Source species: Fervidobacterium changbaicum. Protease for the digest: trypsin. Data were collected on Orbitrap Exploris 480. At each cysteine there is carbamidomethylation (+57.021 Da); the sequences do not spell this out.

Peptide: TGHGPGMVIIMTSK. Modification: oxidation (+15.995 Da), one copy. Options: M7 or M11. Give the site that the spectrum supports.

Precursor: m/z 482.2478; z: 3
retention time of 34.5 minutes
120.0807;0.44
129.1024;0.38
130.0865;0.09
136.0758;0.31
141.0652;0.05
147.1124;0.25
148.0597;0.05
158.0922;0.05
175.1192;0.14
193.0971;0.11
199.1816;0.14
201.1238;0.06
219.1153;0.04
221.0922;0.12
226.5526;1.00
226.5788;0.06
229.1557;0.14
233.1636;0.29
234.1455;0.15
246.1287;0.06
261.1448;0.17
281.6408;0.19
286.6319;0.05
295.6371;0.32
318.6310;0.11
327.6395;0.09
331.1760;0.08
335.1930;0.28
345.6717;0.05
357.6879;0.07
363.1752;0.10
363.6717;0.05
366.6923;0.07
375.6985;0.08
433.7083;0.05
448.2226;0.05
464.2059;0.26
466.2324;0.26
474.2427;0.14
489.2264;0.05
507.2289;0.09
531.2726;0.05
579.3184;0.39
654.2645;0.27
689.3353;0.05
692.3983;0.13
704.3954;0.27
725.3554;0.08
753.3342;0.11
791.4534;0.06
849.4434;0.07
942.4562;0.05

The modification is located at M7, i.e. TGHGPGM[Oxidation]VIIMTSK. y4 at 466.2324, y5 at 579.3184 and b7 at 654.2645 will fit M7 but will not fit M11.

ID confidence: very strong, 99%
Ions assigned: 129.1024 [y1-H2O], 130.0865 [y1-NH3], 141.0652 [b2-H2O], 147.1124 [y1], 234.1455 [y2], 318.6310 [b7-H2O²⁺], 327.6395 [b7²⁺], 335.1930 [y3], 433.7083 [b9²⁺], 448.2226 [y4-H2O], 466.2324 [y4], 489.2264 [b6-H2O], 507.2289 [b6], 579.3184 [y5], 654.2645 [b7], 689.3353 [b8-CH4SO], 692.3983 [y6], 753.3342 [b8]